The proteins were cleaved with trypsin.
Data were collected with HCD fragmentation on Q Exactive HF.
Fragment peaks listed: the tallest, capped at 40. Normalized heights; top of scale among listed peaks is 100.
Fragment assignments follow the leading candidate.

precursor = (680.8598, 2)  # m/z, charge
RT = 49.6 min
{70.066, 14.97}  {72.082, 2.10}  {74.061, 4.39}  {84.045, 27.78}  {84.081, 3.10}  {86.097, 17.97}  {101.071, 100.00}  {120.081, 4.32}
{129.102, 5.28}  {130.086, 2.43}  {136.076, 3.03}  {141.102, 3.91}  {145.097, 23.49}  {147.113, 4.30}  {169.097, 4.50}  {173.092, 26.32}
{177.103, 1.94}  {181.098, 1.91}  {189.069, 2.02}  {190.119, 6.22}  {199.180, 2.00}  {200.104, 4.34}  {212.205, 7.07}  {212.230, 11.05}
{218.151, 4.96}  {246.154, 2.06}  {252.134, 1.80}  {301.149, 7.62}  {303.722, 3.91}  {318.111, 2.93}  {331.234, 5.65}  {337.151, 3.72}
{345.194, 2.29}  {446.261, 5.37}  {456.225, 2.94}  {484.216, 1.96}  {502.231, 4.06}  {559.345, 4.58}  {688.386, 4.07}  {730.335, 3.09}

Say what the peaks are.
y1 +K 147.113
y2 +A 218.151
y3 +L 331.234
y4 +D 446.261
y5 +I 559.345
y6 +E 688.386
b2 +TA 173.092
b3 +Q 301.149
y1-H2O 129.102
y1-NH3 130.086
a1 74.061
a2 145.097
internal PAGFE 502.231
immonium P 70.066
immonium E-H2O 84.045
immonium K-NH3 84.081
immonium L/I 86.097
immonium Q 101.071
immonium F 120.081

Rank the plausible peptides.
TAQPAGFEIDLAK
Probability correct: 0.99

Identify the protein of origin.
Amino acid ABC transporter periplasmic protein (glnH, A0A3F3H9I2), residues 69 to 81.

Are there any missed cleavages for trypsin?
None present.